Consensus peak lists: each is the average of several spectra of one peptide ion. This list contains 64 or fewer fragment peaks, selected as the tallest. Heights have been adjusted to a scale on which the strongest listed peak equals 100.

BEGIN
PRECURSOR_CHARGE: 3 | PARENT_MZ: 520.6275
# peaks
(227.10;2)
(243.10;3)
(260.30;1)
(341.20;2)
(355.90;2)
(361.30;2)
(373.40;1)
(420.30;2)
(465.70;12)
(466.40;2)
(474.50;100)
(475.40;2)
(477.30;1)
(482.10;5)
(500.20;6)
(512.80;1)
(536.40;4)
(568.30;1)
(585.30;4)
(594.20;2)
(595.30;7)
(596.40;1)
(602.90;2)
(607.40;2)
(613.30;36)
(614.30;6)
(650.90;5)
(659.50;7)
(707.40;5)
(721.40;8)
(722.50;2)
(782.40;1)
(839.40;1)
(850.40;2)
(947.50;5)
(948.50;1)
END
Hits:
1. LEISGLPENAYLLK - 99%
Modified residues: none | Formula: C72H118N16O22 | Calculated mass: 1558.8607 Da | Share of listed intensity explained: 84% | Cleavages seen: 8 of 13 | Species: Gallus gallus | Order taken from the database: L1-E2, I3-G5, Y11-L13
Matched peaks: {"465.70": "y8-NH3++ or y8-H2O++", "474.50": "y8++", "500.20": "b5", "536.40": "y4", "595.30": "b6-H2O", "596.40": "b6-H2O iso1", "607.40": "y5", "613.30": "b6", "614.30": "b6 iso1", "659.50": "y12++", "707.40": "b13++", "721.40": "y6", "722.50": "y6 iso1", "839.40": "b8", "850.40": "y7", "947.50": "y8", "948.50": "y8 iso1"}

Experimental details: The sample material stems from Gallus gallus. The fragments were produced by CID. Fragments were measured at unit resolution, so match them within 0.5 m/z.